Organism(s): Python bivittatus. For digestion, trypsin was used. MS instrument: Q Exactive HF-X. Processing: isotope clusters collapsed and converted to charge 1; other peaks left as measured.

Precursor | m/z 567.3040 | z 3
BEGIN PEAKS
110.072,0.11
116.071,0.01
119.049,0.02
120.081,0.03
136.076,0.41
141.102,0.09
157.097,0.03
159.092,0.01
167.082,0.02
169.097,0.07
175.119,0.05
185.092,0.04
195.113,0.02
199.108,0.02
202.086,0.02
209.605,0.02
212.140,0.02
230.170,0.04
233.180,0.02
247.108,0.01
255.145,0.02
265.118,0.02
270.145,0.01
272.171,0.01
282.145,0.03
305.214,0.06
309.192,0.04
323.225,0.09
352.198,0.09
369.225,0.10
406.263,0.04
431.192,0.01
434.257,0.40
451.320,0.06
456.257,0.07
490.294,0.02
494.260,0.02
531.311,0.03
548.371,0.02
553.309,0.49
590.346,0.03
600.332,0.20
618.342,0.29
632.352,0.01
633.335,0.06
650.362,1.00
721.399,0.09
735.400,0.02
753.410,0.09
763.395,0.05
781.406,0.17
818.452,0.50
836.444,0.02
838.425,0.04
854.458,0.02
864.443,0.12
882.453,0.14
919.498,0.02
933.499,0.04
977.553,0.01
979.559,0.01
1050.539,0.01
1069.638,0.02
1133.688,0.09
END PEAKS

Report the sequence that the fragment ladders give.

The precursor's neutral mass is 1698.890 Da, given m/z 567.3040 and charge 3+.

From the C-terminus, the y series, with water plus one proton (19.018) as its origin:
y1 175.119: +156.101 = R
y2 272.171: +97.052 = P
y3 369.225: +97.054 = P
y4 456.257: +87.032 = S
y5 553.309: +97.052 = P
y6 650.362: +97.053 = P
y7 721.399: +71.037 = A
y8 818.452: +97.053 = P
y9 919.498: +101.046 = T
From the end of the y ladder to the whole peptide (MH+): 780.40 = a gap, not read here

For the b series, read from the N-terminus and start from a proton (1.007):
b1 434.257: +433.250 = E with the terminal +304.21
b2 531.311: +97.054 = P
b3 618.342: +87.031 = S
b4 781.406: +163.064 = Y
b5 882.453: +101.047 = T
b7 1050.539: +168.086 = perhaps A + P (order unknown)

The matched peptide is [TMTpro]-EPSYTPAPPSPPR, calculated mass 1698.890 Da.

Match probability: 0.99
Fragment ions: y(1) (175.119), y(2) (272.171), y(3) (369.225), y(4) (456.257), y(5) (553.309), y(6) (650.362), y(7) (721.399), y(8) (818.452), y(9) (919.498), b(1) (434.257), b(2) (531.311), b(3) (618.342), b(4) (781.406), b(5) (882.453), b(7) (1050.539), y(2)-NH3 (255.145), y(3)-NH3 (352.198), y(6)-H2O (632.352), y(6)-NH3 (633.335), b(3)-H2O (600.332), b(4)-H2O (763.395), b(5)-H2O (864.443), a(1) (406.263), a(3) (590.346), a(4) (753.410), a(5) (854.458), int PA-CO (141.102), int PS-CO (157.097), int PS-H2O (167.082), int PA (169.097), int PS (185.092), int PP (195.113), int TP (199.108), int YT-H2O (247.108), int YT (265.118), int TPA (270.145), int PPS (282.145), imm(Y) (136.076), whole tag (305.214)